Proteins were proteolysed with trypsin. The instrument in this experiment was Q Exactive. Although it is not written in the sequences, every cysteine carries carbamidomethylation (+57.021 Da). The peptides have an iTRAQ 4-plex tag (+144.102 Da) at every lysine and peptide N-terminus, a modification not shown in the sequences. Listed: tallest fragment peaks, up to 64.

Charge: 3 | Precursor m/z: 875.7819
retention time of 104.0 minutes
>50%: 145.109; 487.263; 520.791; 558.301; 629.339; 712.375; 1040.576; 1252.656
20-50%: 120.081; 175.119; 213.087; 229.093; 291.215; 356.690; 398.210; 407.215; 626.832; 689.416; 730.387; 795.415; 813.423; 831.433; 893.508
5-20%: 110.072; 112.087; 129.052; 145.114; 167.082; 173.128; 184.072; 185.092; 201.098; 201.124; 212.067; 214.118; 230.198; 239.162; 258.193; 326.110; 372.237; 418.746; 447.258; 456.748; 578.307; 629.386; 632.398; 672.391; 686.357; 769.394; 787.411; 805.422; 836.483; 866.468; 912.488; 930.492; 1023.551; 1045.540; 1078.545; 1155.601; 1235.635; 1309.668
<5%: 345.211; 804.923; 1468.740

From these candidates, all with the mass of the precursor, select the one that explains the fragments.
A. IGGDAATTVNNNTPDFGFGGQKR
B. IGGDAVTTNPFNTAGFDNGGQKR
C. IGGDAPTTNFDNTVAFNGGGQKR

A - IGGDAATTVNNNTPDFGFGGQKR.

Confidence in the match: 0.99
What each peak is:
Imm-R-NH3 112.087
Imm-F 120.081
tag ion 145.109
int. TV-CO 173.128
y1 175.119
int. PD-CO 185.092
int. NN-CO 201.098
int. TV 201.124
int. PD 213.087
int. VN 214.118
int. NN 229.093
a1 230.198
b1 258.193
y5 2+ 345.211
b3 372.237
y6 2+ 418.746
y7 2+ 447.258
b4 487.263
y8 2+ 520.791
b5 558.301
y9 2+ 578.307
y10 2+ 626.832
b6 629.339
y4 632.398
y5-NH3 672.391
y5 689.416
b7-H2O 712.375
b7 730.387
b8-H2O 813.423
b8 831.433
y6 836.483
y7 893.508
b9-H2O 912.488
y8-NH3 1023.551
y8 1040.576
y9 1155.601
y10-NH3 1235.635
y10 1252.656